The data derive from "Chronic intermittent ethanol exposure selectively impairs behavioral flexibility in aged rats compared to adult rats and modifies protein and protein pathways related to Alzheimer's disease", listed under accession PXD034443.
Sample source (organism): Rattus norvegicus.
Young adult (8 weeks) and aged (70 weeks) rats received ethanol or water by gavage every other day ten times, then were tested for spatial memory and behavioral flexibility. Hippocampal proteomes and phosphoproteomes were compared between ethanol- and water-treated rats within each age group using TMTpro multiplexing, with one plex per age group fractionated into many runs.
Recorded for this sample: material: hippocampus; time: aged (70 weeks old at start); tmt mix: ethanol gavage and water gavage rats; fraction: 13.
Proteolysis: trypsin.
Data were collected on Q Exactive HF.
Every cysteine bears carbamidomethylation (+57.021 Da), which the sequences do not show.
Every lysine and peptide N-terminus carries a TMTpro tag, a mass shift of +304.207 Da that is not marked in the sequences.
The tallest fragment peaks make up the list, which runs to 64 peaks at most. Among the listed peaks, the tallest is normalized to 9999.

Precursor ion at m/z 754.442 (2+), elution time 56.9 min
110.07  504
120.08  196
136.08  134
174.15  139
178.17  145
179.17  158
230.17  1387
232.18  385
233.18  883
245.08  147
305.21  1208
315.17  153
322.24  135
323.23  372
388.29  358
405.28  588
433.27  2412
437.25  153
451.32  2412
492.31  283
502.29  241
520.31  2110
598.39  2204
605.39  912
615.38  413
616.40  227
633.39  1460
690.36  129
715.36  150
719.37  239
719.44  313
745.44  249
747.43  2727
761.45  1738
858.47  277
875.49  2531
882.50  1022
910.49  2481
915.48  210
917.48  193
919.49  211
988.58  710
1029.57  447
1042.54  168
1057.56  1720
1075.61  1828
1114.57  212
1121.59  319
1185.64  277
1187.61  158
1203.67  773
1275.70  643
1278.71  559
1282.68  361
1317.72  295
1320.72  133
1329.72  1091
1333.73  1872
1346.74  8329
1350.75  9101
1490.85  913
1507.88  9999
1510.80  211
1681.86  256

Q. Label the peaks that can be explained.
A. 451.32: y1+ +K, 598.39: y2+ +F, 761.45: y3+ +Y, 875.49: y4+ +N, 988.58: y5+ +I, 1075.61: y6+ +S, 433.27: b1+ +Q, 520.31: b2+ +S, 633.39: b3+ +I, 747.43: b4+ +N, 910.49: b5+ +Y, 1057.56: b6+ +F, 858.47: y4-NH3+, 502.29: b2-H2O+, 615.38: b3-H2O+, 405.28: a1+, 492.31: a2+, 605.39: a3+, 719.44: a4+, 882.50: a5+, 1029.57: a6+, 745.44: prec-H2O++, 1507.88: prec+, 315.17: internal SIN, 120.08: immonium F, 136.08: immonium Y, 305.21: whole tag

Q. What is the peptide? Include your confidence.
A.
#1 QSINYFK - 99%

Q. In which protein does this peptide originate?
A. Syndetin (Vps50, F1LSG8), residues 444 to 450; number of other genes with the same peptide: 2.

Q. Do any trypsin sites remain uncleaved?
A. No.

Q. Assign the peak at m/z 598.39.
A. m/z: 598.39 | Ion: y2+ | Description: the last 2 residues (FK), charge 1+

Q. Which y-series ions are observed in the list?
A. y1, y2, y3, y4, y5 and y6.